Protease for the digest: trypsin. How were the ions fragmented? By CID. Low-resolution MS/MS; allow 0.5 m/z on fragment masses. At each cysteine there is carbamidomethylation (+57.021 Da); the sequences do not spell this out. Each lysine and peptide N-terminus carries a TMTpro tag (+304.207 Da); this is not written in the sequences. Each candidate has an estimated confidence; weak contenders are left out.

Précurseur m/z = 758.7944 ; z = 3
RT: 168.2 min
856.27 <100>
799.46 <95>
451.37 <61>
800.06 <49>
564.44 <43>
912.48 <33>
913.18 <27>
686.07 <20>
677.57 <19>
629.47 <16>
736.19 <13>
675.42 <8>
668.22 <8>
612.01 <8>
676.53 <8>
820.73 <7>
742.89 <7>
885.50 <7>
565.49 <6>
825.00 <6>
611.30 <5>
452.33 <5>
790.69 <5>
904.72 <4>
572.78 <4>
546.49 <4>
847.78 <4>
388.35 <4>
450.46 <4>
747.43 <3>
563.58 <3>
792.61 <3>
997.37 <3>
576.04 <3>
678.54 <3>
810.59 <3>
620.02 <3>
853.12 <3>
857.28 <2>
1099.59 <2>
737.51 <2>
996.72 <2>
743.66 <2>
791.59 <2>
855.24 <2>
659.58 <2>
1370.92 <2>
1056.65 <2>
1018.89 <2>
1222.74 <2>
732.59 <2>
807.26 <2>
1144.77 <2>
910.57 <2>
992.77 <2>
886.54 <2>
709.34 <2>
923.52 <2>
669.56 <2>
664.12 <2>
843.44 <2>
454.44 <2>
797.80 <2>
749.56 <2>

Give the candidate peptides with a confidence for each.
AAEVPNEELINLLLK [confident]

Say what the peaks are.
856.27 [b13++], 799.46 [b12++], 451.37 [y1], 564.44 [y2], 912.48 [b14++], 686.07 [b10++ or y9-H2O++], 677.57 [y3], 629.47 [b9++], 675.42 [b4], 565.49 [y2 iso1], 452.33 [y1 iso1], 790.69 [y4], 904.72 [y5], 572.78 [b8++], 546.49 [y2-H2O], 678.54 [y3 iso1]

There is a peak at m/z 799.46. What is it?
It is b12++ at m/z 799.46: the first 12 residues (AAEVPNEELINL), charge 2+.

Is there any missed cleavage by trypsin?
None.

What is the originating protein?
Intermembrane lipid transfer protein VPS13C (VPS13C, Q709C8), residues 900 to 914.

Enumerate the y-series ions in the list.
y1, y2, y3, y4 and y5.